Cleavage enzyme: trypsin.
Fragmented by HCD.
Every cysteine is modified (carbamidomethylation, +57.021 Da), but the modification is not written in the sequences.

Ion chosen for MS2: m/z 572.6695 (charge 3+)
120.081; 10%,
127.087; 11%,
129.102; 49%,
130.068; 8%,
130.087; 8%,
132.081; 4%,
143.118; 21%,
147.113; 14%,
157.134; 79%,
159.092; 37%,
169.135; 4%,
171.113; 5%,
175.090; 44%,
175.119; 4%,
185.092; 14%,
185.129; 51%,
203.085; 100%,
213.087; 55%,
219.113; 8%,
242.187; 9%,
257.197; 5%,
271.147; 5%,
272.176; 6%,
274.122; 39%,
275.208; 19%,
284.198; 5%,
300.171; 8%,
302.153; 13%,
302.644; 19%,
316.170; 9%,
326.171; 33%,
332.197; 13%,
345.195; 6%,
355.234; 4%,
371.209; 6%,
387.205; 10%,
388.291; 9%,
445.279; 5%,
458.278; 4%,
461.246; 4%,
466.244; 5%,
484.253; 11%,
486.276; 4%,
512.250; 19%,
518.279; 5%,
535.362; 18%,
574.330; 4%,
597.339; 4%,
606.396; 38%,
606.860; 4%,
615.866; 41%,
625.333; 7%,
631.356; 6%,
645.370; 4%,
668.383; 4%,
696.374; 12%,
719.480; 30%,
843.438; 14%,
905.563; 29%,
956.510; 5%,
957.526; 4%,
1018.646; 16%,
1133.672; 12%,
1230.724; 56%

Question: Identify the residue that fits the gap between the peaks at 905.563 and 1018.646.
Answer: The distance between the peaks is 113.083, which fits the residue mass of leucine or isoleucine (L/I), 113.084.

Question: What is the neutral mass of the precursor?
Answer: It is 1714.987 Da, since (m/z − 1.00728) × 3 gives that value.

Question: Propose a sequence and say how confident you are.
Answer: LAMAVPDLWIAFLKK (confidence 99%)

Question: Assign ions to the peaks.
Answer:
120.081 imm(F)
129.102 y1-H2O+
130.087 y1-NH3+
143.118 AV-CO internal
147.113 y1+
157.134 a2+
159.092 imm(W)
171.113 AV internal
175.090 AM-CO internal
185.092 PD-CO internal
185.129 b2+
203.085 AM internal
213.087 PD internal
219.113 AF internal
242.187 LK internal
257.197 y2-H2O+
272.176 LW-CO internal
274.122 AMA internal
275.208 y2+
300.171 LW internal
302.153 MAV internal
316.170 b3+
326.171 PDL internal
332.197 IAF internal
371.209 WIA internal
387.205 b4+
388.291 y3+
445.279 IAFL internal
458.278 a5+
486.276 b5+
512.250 PDLW internal
518.279 WIAF internal
535.362 y4+
606.396 y5+
606.860 y10-H2O++
615.866 y10++
625.333 PDLWI internal
696.374 PDLWIA internal
719.480 y6+
905.563 y7+
1018.646 y8+
1133.672 y9+
1230.724 y10+

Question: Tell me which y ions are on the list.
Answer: y1, y2, y3, y4, y5, y6, y7, y8, y9 and y10.

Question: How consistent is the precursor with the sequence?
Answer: The m/z should be 572.6687 in theory, so the error is +1.3 ppm.

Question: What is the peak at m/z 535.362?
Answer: m/z 535.362 is y4+: the last 4 residues (FLKK), charge 1+.

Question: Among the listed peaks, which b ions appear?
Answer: b2, b3, b4 and b5.